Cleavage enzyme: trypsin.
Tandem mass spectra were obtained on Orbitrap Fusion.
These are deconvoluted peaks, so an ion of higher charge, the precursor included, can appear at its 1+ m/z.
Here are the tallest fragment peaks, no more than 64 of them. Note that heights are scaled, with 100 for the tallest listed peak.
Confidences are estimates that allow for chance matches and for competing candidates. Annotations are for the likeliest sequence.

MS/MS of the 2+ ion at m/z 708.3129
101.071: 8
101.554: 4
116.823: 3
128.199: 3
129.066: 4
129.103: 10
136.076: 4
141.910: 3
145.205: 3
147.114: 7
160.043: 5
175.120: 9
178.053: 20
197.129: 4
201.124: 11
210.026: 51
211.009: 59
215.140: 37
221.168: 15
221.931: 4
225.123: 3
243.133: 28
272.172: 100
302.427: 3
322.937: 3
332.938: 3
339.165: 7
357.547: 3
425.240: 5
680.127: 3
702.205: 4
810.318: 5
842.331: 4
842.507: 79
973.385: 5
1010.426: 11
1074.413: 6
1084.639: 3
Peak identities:
y(1) 175.12
y(2) 272.17
y(6) 810.32
y(7) 973.39
y(8) 1074.41
b(2) 243.13
y(8)-CH4SO 1010.43
b(2)-H2O 225.12
b(4)-H2O 425.24
a(2) 215.14
immonium Y 136.08
Shortlist:
- ELVTYM[Oxidation]M[Oxidation]EDPR: 99%
Calculated monoisotopic mass: 1414.6109 Da | Mass error: +0.3 ppm | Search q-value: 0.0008 | Measured neutral mass: 1414.611 Da | Order not shown by the fragments: E1-L2, M6-D9